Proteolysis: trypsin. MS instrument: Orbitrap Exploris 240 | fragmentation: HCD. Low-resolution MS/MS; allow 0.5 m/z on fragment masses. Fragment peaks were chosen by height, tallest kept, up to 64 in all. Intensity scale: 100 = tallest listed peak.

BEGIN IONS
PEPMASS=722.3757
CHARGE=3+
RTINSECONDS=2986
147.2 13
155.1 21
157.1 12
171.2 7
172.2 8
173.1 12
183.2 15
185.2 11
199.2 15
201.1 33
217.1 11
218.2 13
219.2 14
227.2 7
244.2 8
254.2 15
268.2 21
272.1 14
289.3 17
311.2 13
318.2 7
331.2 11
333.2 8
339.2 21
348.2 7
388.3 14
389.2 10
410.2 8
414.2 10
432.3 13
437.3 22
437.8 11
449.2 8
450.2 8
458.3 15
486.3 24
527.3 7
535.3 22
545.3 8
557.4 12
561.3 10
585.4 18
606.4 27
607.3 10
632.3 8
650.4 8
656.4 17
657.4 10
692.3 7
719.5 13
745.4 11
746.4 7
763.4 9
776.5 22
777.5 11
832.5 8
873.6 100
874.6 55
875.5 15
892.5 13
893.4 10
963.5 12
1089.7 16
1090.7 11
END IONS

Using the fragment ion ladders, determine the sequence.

Precursor at m/z 722.3757 and 3+, hence neutral mass 2164.105 Da.

Beginning at water plus a proton (19.018), read the y ions from the C-terminus:
y1 147.2: +128.2 = K/Q
y2 218.2: +71.0 = A
y3 289.3: +71.1 = A
y4 388.3: +99.0 = V
y5 535.3: +147.0 = F
y6 606.4: +71.1 = A
y7 719.5: +113.1 = L/I
y8 776.5: +57.0 = G
y9 873.6: +97.1 = P
y11 1089.7: +216.1 = a gap (could be C + L/I, or D + T, or E + S, in either order)
Intact peptide (MH+) less the final y ion: 1075.4 = a gap of unknown composition

From a start of one proton (1.007), the b ions read from the N-terminal end:
b2 201.1: +200.1 = a gap (could be A + E, or C + P, or L/I + S, or T + V, in either order)
b? 545.3: +344.2 = a gap of unknown composition
b? 692.3: +147.0 = F
b? 763.4: +71.1 = A
b? 892.5: +129.1 = E
b? 963.5: +71.0 = A

Between the cleavages of b 963.5 and y 1089.7, by the precursor mass: 112.9 = L/I

Partial sequence: [200.1][344.2]FAEAL[216.1]PGLAFVAA(K/Q). Each L may be isoleucine.

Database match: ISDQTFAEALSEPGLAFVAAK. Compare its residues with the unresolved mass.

200.1 = IS (calculated 200.116)
344.2 = DQT (calculated 344.133)
216.1 = SE (calculated 216.075)
Peptide mass: 2164.105 Da (calculated).

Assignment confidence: confident, 99%
Fragment annotation: 147.2 y1+; 173.1 a2+; 183.2 b2-H2O+; 201.1 b2+; 218.2 y2+; 268.2 y5++; 289.3 y3+; 388.3 y4+; 437.3 y9++; 527.3 b5-H2O+; 535.3 y5+; 545.3 b5+; 606.4 y6+; 607.3 y6+ iso1; 692.3 b6+; 719.5 y7+; 745.4 b7-H2O+; 763.4 b7+; 776.5 y8+; 777.5 y8+ iso1; 873.6 y9+; 874.6 y9+ iso1; 892.5 b8+; 963.5 b9+; 1089.7 y11+; 1090.7 y11+ iso1